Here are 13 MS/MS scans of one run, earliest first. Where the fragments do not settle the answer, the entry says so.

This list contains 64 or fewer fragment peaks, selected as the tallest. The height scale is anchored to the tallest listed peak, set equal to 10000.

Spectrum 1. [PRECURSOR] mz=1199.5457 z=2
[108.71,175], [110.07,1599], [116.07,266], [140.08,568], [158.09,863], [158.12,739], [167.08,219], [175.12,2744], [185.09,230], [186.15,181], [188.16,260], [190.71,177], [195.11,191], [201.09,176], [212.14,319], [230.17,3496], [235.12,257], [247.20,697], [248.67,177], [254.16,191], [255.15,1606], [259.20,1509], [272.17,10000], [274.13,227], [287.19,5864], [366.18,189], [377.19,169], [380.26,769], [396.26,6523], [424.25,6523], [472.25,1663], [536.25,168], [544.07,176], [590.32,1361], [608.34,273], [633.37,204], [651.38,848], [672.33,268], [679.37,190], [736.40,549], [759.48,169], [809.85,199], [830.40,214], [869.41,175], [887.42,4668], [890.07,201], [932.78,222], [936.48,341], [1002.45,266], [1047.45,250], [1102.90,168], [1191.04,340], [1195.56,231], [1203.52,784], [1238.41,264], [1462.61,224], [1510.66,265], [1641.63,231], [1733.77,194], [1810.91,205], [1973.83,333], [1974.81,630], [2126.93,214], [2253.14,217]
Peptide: (tmt)-GHPSAGAEEEGGSDGSAAEAEPR as its M+1 isotope
Confidence in the match: firm
Modifications: a TMT 6/10/11-plex tag on the N-terminus
Labelled peaks:
110.07	immonium H
158.09	y1-NH3
167.08	PS-H2O internal
175.12	y1
185.09	PS internal
201.09	AE internal
230.17	tag ion
235.12	HP internal
254.16	y2-H2O
255.15	y2-NH3
259.20	a1
272.17	y2
287.19	b1
396.26	a2
424.25	b2
472.25	y4
590.32	b4-H2O
608.34	b4
651.38	a5
672.33	y6
679.37	b5
736.40	b6
830.40	y8
869.41	y9-H2O
887.42	y9
936.48	b8
1002.45	y10
1203.52	y13
1510.66	b14
1973.83	y21

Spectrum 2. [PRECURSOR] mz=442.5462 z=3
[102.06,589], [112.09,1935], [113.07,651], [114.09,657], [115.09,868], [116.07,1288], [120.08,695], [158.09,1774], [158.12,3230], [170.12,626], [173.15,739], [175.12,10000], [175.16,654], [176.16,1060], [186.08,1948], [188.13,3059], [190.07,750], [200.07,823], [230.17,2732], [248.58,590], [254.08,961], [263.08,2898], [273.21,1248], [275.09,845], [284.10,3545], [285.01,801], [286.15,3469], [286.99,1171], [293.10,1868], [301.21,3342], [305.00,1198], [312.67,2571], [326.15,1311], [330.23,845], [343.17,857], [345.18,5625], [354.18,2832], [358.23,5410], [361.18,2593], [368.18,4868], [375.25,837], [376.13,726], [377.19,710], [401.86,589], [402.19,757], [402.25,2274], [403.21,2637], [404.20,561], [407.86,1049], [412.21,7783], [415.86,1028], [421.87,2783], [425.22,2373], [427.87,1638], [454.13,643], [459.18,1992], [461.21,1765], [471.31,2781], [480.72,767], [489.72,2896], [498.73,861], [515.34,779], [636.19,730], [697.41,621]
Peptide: (tmt)-ATLPEADGER with a calcium ion in place of two protons (+37.947 Da) (unlocalised)
Confidence in the match: good
Labelled peaks:
102.06	immonium E
112.09	immonium R-NH3
158.09	y1-NH3
175.12	y1
230.17	tag ion
248.58	y4-H2O++
273.21	a1
284.10	y5-H2O++
286.15	y2-H2O
293.10	y5++
301.21	b1
343.17	y3-H2O
361.18	y3
402.25	b2
515.34	b3

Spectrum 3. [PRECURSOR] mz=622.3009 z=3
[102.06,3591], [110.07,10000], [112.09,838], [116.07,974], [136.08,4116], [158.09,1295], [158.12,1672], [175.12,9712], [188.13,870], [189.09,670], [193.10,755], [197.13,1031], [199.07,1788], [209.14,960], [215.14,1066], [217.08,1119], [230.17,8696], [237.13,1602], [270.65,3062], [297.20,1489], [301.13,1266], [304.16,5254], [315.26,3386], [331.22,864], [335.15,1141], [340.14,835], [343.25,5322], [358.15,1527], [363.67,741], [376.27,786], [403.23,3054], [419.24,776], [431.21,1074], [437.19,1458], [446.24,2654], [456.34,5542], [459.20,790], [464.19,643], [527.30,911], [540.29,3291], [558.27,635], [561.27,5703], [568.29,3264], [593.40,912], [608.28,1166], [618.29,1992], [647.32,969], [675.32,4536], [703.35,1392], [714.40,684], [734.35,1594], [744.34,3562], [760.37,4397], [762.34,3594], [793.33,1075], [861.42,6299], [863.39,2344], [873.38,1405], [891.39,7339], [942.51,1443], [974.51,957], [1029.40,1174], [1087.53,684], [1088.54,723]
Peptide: (tmt)-TDDGGSEITGYHVER
Confidence in the match: firm
Modifications: a TMT 6/10/11-plex tag on the N-terminus
Labelled peaks:
102.06	immonium E
110.07	immonium H
112.09	immonium R-NH3
136.08	immonium Y
158.09	y1-NH3
175.12	y1
189.09	SE-CO internal
197.13	IT-H2O internal
199.07	SE-H2O internal
209.14	HV-CO internal
215.14	IT internal
217.08	SE internal
230.17	tag ion
237.13	HV internal
270.65	y4++
301.13	YH internal
304.16	y2
331.22	b1
358.15	GYH internal
403.23	y3
431.21	y7++
446.24	b2
459.20	TGYH internal
540.29	y4
561.27	b3
618.29	b4
647.32	a5
675.32	b5
703.35	y5
734.35	a6
744.34	b6-H2O
760.37	y6
762.34	b6
861.42	y7
863.39	a7
873.38	b7-H2O
891.39	b7
974.51	y8

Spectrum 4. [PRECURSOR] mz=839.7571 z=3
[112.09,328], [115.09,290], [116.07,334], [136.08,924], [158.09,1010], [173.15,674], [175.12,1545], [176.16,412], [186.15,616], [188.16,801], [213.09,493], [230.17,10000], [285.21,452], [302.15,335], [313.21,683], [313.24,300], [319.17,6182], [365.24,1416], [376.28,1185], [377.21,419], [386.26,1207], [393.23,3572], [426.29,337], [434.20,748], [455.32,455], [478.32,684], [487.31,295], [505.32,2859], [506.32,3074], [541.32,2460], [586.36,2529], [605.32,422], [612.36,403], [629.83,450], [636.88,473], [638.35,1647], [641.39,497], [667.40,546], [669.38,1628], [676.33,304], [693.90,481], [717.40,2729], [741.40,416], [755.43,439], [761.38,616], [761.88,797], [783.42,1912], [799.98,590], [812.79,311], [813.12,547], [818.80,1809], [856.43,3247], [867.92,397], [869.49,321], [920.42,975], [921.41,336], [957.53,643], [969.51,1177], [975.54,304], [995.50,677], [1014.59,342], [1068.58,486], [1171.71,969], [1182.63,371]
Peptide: (tmt)-YLYNPDMDNQK(tmt)LEDSGR as its M+1 isotope
Confidence in the match: firm
Modifications: a TMT 6/10/11-plex tag on the N-terminus and a TMT 6/10/11-plex tag on K11
Labelled peaks:
112.09	immonium R-NH3
136.08	immonium Y
158.09	y1-NH3
175.12	y1
230.17	tag ion
302.15	y3-NH3
319.17	y3
365.24	a1
393.23	b1
434.20	y4
478.32	a2
506.32	b2
629.83	y9-NH3++
638.35	y9++
641.39	a3
669.38	b3
676.33	y6
755.43	a4
761.38	y11++
761.88	y11++ isotope
783.42	b4
995.50	b6

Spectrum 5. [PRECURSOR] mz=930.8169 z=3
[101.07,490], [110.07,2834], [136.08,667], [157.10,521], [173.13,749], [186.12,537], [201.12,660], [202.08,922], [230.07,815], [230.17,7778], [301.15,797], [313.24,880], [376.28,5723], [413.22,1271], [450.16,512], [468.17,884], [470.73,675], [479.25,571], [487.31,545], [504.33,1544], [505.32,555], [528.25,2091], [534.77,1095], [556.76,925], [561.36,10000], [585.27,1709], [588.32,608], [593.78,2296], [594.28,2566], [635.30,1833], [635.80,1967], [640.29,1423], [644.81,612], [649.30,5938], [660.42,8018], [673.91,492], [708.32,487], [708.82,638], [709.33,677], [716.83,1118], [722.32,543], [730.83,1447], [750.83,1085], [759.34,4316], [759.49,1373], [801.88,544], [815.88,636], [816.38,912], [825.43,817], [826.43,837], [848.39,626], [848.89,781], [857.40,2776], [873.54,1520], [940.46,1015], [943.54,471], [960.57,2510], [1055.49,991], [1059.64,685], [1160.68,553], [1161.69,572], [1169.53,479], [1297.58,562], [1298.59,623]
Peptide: (tmt)-ETHK(succ)DDGGQYGITVSNVVGQK(tmt)
Confidence in the match: good
Modifications: a TMT 6/10/11-plex tag on the N-terminus, succinylation on K4 and a TMT 6/10/11-plex tag on K21
Labelled peaks:
101.07	immonium Q
110.07	immonium H
136.08	immonium Y
157.10	VG internal
173.13	TV-CO internal
201.12	TV internal
202.08	SN internal
230.17	tag ion
301.15	VSN internal
376.28	y1
413.22	b4++
470.73	b5++
487.31	y2-NH3
504.33	y2
528.25	b6++
556.76	b7++
561.36	y3
585.27	b8++
640.29	b9-H2O++
649.30	b9++
660.42	y4
730.83	b10++
759.34	b11++
759.49	y5
815.88	b12++
816.38	b12++ isotope
825.43	b4
826.43	b4 isotope
857.40	b13-H2O++
873.54	y6
940.46	b5
943.54	y7-NH3
960.57	y7
1055.49	b6
1059.64	y8
1160.68	y9
1161.69	y9 isotope
1169.53	b8
1297.58	b9
1298.59	b9 isotope

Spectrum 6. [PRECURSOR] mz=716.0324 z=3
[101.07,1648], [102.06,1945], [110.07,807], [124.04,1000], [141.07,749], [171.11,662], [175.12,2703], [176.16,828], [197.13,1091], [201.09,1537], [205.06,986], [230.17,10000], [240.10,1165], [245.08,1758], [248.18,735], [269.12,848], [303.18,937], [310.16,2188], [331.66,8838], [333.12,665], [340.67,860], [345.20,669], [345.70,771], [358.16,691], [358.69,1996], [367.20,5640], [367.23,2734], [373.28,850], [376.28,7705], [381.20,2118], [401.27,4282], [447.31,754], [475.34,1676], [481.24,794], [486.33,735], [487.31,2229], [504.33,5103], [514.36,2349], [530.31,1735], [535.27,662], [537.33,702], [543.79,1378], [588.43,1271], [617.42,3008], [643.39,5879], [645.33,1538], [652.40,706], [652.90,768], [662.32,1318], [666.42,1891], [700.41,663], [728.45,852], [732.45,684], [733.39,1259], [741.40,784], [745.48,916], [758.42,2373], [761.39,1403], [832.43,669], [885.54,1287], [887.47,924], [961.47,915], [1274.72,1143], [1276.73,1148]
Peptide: (tmt)-HADSVAELGEQIDNLQR and a sodium ion in place of a proton (+21.982 Da), position not fixed by the fragments
Confidence in the match: good
Labelled peaks:
101.07	immonium Q
102.06	immonium E
110.07	immonium H
175.12	y1
230.17	tag ion
303.18	y2
331.66	b4++
367.23	b1
381.20	b5++
481.24	b7++
530.31	y4
645.33	y5
662.32	b4
741.40	y6-NH3
758.42	y6
761.39	b5
832.43	b6
961.47	b7

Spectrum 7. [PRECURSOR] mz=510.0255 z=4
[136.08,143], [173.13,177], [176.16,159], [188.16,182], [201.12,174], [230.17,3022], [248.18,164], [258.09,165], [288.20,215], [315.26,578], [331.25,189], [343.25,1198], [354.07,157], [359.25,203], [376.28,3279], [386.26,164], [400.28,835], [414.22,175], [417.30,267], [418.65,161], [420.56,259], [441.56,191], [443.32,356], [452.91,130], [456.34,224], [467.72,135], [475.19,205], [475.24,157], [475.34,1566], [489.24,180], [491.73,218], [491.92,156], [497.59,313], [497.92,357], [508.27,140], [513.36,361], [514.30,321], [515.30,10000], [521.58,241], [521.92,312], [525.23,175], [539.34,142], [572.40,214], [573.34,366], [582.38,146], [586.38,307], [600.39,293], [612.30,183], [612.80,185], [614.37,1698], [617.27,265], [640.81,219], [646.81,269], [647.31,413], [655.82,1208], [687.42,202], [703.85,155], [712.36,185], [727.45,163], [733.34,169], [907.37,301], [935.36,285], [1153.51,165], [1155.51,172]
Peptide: (tmt)-LGDVISIQPC(cam)PDVK(tmt), carrying a calcium ion in place of two protons (+37.947 Da) at an undetermined site
Confidence in the match: good
Labelled peaks:
173.13	IS-CO internal
201.12	IS internal
230.17	tag ion
258.09	PC(cam) internal
315.26	a1
343.25	b1
359.25	y1-NH3
376.28	y1
400.28	b2
475.34	y2
491.73	y6++
515.30	b3
586.38	a4
612.30	y8++
612.80	y8++ isotope
614.37	b4
646.81	y9-H2O++
647.31	y9-NH3++
655.82	y9++
703.85	y10-NH3++
712.36	y10++
727.45	b5

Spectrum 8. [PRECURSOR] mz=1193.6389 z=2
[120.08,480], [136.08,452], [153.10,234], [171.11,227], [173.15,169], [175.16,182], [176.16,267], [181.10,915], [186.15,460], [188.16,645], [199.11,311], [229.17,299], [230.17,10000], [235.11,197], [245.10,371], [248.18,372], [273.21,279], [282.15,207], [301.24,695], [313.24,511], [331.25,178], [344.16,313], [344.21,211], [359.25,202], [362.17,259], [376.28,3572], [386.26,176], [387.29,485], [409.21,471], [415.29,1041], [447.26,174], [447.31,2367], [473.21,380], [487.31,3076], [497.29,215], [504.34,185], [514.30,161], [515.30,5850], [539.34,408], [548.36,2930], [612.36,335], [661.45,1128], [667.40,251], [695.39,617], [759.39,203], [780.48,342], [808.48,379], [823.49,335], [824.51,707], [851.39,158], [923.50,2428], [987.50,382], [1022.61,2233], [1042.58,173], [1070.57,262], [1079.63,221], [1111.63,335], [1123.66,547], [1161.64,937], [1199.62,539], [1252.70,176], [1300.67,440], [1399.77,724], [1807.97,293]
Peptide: (tmt)-GK(succ)PM(ox)LDFETPTYITAK(tmt)
Confidence in the match: good
Modifications: a TMT 6/10/11-plex tag on the N-terminus, succinylation on K2, oxidation on M4 and a TMT 6/10/11-plex tag on K16
Labelled peaks:
120.08	immonium F
136.08	immonium Y
171.11	TP-CO internal
181.10	TP-H2O internal
199.11	TP internal
230.17	tag ion
245.10	PM(ox) internal
344.16	PTY-H2O internal
359.25	y1-NH3
362.17	PTY internal
376.28	y1
447.31	y2
473.21	K(succ)PM(ox) internal
487.31	a2
497.29	b2-H2O
515.30	b2
548.36	y3
612.36	b3
661.45	y4
695.39	b4-CH4SO
759.39	b4
808.48	b5-CH4SO
824.51	y5
923.50	b6-CH4SO
987.50	b6
1022.61	y7
1070.57	b7-CH4SO
1123.66	y8
1161.64	prec-CH4SO++
1199.62	b8-CH4SO
1252.70	y9
1300.67	b9-CH4SO
1399.77	y10
1807.97	y14-CH4SO

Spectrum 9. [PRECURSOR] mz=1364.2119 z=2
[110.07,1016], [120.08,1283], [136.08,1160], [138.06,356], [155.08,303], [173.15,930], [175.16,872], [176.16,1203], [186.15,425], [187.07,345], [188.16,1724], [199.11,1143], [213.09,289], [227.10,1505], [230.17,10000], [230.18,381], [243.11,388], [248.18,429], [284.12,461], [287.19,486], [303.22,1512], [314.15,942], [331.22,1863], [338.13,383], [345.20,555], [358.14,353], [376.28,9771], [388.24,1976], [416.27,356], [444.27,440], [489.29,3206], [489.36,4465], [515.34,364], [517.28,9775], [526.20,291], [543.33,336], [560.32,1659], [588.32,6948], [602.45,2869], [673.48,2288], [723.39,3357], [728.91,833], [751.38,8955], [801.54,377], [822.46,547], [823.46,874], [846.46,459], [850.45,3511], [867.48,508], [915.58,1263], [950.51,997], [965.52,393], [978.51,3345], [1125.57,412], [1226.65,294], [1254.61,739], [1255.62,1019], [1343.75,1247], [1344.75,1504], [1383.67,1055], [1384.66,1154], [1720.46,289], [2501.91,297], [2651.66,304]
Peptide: (tmt)-TGEAYVQFEEPEMANQALLK(tmt) as its M+1 isotope
Confidence in the match: firm
Modifications: a TMT 6/10/11-plex tag on the N-terminus and a TMT 6/10/11-plex tag on K20
Labelled peaks:
120.08	immonium F
136.08	immonium Y
187.07	GE internal
199.11	EP-CO internal
227.10	EP internal
230.17	tag ion
243.11	NQ internal
303.22	a1
314.15	ANQ internal
331.22	b1
358.14	PEM internal
376.28	y1
388.24	b2
489.29	a3
489.36	y2
517.28	b3
560.32	a4
588.32	b4
602.45	y3
673.48	y4
723.39	a5
751.38	b5
801.54	y5
822.46	a6
823.46	a6 isotope
850.45	b6
915.58	y6
950.51	a7
978.51	b7
1125.57	b8
1254.61	b9
1255.62	b9 isotope
1343.75	y10
1344.75	y10 isotope
1383.67	b10
1384.66	b10 isotope

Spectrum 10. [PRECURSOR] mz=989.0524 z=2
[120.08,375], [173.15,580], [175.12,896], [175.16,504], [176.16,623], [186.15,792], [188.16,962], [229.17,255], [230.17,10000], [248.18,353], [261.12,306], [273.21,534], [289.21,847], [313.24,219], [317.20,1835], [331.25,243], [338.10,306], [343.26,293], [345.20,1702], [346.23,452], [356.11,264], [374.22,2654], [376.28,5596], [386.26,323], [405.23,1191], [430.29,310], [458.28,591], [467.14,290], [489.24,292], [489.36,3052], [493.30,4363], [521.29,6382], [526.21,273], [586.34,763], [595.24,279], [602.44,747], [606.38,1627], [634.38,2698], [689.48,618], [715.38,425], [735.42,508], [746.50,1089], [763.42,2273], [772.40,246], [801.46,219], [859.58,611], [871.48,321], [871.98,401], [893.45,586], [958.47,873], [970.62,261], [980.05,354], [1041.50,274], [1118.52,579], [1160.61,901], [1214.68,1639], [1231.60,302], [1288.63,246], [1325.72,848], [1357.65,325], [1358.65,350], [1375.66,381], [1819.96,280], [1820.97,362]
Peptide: (tmt)-SGFIEED(-h2o)ELGSILK(tmt)
Confidence in the match: tentative
Competing matches: (tmt)-SGFIEEDE(-h2o)LGSILK(tmt) - speculative; (tmt)-SGFIEE(-h2o)DELGSILK(tmt) - speculative
The peaks do not settle the modification site.
Labelled peaks for the first candidate:
120.08	immonium F
230.17	tag ion
289.21	a1
317.20	b1
338.10	EED(-h2o)-H2O internal
346.23	a2
356.11	EED(-h2o) internal
374.22	b2
376.28	y1
489.36	y2
493.30	a3
521.29	b3
602.44	y3
606.38	a4
634.38	b4
689.48	y4
735.42	a5
746.50	y5
763.42	b5
859.58	y6
970.62	y7-H2O
980.05	prec-H2O++
1118.52	b8
1214.68	y9
1231.60	b9
1288.63	b10
1325.72	y10-H2O
1357.65	b11-H2O
1358.65	b11-H2O isotope
1375.66	b11

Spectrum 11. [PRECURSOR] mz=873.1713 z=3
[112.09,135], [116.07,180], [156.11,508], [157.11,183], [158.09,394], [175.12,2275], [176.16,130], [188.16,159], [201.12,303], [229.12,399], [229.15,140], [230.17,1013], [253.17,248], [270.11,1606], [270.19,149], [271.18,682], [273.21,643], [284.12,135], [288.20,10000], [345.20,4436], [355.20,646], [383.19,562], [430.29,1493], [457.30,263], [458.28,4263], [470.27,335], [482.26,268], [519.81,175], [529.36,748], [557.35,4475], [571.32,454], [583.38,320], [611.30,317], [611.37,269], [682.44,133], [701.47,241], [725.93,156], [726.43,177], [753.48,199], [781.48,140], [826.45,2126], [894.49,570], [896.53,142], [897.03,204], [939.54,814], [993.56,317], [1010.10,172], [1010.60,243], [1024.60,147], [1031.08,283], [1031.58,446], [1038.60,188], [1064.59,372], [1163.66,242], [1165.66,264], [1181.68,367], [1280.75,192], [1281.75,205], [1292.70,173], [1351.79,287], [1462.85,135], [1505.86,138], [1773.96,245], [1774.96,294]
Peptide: (tmt)-DIVPGDIVEVAVGD(-h2o)K(tmt)VPADIR
Confidence in the match: fair
Competing matches: (tmt)-DIVPGDIVEVAVGD(-h2o)K(tmt)VPADLR - speculative
These differ only by I and L, which have the same mass.
Labelled peaks for the first candidate:
112.09	immonium R-NH3
157.11	y1-H2O
158.09	y1-NH3
175.12	y1
201.12	DI-CO internal
229.12	DI internal
230.17	tag ion
270.11	PGD internal
270.19	y2-H2O
271.18	y2-NH3
284.12	PAD internal
288.20	y2
345.20	b1
383.19	PGDI internal
430.29	a2
458.28	b2
482.26	PGDIV internal
529.36	a3
557.35	b3
571.32	y5
611.30	PGDIVE internal
611.37	VGD(-h2o)K(tmt) internal
725.93	y12++
726.43	y12++ isotope
826.45	b6
896.53	y15++
897.03	y15++ isotope
939.54	b7
1031.08	y18++
1031.58	y18++ isotope
1038.60	b8
1165.66	b19++
1181.68	y9
1280.75	y10
1281.75	y10 isotope
1351.79	y11

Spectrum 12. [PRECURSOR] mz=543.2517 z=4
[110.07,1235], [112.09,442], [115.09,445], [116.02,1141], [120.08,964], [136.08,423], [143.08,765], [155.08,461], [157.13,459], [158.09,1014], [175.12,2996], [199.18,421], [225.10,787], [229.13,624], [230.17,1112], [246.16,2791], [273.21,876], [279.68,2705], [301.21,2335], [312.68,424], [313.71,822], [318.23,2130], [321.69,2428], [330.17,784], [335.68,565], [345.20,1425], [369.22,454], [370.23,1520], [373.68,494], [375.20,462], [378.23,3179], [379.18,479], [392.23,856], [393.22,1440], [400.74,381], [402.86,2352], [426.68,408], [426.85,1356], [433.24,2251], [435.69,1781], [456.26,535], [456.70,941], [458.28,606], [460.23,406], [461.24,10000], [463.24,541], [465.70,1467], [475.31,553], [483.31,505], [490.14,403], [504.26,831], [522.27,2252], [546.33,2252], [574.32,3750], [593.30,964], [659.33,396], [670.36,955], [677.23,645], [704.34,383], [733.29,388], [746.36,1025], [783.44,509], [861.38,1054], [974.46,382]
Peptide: (tmt)-AC(cam)LISMGYDLGEAEFAR with a calcium ion in place of two protons (+37.947 Da); the site is not settled
Confidence in the match: good
Labelled peaks:
112.09	immonium R-NH3
120.08	immonium F
136.08	immonium Y
158.09	y1-NH3
175.12	y1
229.13	y2-NH3
230.17	tag ion
246.16	y2
273.21	a1
301.21	b1
393.22	y3
433.24	a2
461.24	b2
504.26	y4-H2O
522.27	y4
546.33	a3
574.32	b3
593.30	y5
704.34	y6-H2O
733.29	y13-H2O++

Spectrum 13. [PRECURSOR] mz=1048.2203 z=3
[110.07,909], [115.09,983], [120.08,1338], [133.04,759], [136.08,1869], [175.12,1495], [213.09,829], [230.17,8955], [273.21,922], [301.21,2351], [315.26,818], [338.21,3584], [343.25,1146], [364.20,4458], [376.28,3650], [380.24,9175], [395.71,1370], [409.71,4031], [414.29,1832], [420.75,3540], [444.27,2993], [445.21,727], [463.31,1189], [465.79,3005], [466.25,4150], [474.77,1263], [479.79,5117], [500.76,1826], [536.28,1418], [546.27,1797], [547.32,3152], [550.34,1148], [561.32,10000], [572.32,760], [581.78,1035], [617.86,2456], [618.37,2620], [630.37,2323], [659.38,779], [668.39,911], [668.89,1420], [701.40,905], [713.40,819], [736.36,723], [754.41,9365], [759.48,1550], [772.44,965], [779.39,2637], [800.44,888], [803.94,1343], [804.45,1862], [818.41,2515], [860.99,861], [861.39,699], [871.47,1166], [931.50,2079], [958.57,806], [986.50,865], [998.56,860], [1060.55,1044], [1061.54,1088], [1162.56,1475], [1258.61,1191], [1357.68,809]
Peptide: (tmt)-K(tmt)GDQAYLTGDVLVM(ox)DELGYLYFR as its M+2 isotope
Confidence in the match: firm
Modifications: a TMT 6/10/11-plex tag on the N-terminus, a TMT 6/10/11-plex tag on K1 and oxidation on M14
Labelled peaks:
120.08	immonium F
136.08	immonium Y
175.12	y1
230.17	tag ion
380.24	b3++
409.71	y6++
444.27	b4++
466.25	y7++
479.79	b5++
561.32	b6++
617.86	b7++
618.37	b7++ isotope
659.38	b8-H2O++
668.39	b8++
668.89	b8++ isotope
754.41	b10++
759.48	b3
803.94	b11++
804.45	b11++ isotope
818.41	y6
931.50	y7
958.57	b5
1060.55	y8
1061.54	y8 isotope
1258.61	y10-CH4SO
1357.68	y11-CH4SO

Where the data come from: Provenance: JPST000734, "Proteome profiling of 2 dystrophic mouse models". The sample derives from Mus musculus. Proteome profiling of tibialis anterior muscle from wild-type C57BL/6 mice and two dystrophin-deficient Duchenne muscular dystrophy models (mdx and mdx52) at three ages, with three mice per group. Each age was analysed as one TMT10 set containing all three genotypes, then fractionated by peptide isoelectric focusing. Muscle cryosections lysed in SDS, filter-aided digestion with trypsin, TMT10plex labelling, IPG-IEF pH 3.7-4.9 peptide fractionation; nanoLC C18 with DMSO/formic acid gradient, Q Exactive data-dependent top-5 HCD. The proteins underwent trypsin digestion. Run on Q Exactive, fragmented with HCD.